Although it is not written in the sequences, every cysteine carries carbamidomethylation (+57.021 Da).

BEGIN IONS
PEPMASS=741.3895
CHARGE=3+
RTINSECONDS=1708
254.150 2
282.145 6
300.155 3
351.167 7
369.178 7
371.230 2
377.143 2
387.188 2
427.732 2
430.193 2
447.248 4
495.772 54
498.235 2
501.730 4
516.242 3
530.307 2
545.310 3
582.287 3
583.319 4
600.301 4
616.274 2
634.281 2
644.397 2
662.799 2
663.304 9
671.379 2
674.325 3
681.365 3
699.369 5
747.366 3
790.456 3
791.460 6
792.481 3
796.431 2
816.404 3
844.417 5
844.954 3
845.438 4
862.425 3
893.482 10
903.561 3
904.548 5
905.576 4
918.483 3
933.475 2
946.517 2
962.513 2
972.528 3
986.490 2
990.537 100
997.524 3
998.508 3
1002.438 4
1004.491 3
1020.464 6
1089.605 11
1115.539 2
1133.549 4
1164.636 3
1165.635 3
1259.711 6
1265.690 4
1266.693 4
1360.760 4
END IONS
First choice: EVASFGGDVTGLVPPNVHEGLK (0.99)
Calculated monoisotopic mass: 2221.1379 Da
Precursor error: +3.9 ppm
Share of listed intensity explained: 66%
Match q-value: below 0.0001
From protein: Phosphopantetheine adenylyltransferase (coaD, Q1D6Z1)
Taxon: Myxococcus xanthus
Fragment matches:
b3-H2O	282.145
b3	300.155
b4-H2O	369.178
int VTGL	371.230
int FGGD	377.143
b4	387.188
y8^2	447.248
y9^2	495.772
b5-H2O	516.242
y10^2	545.310
y5	583.319
int PPNVHE	674.325
y7	796.431
y17^2	844.954
y8	893.482
y18^2	918.483
y9-H2O	972.528
y9	990.537
y20^2	997.524
b11	1020.464
y10	1089.605
b12-H2O	1115.539
b12	1133.549
y12	1259.711
y13	1360.760

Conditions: This sample is of Myxococcus xanthus DK 1622 origin. Sample details: strain: DK1622 background; material: cells. The proteins were cleaved with trypsin. These are HCD spectra acquired on Orbitrap Exploris 480.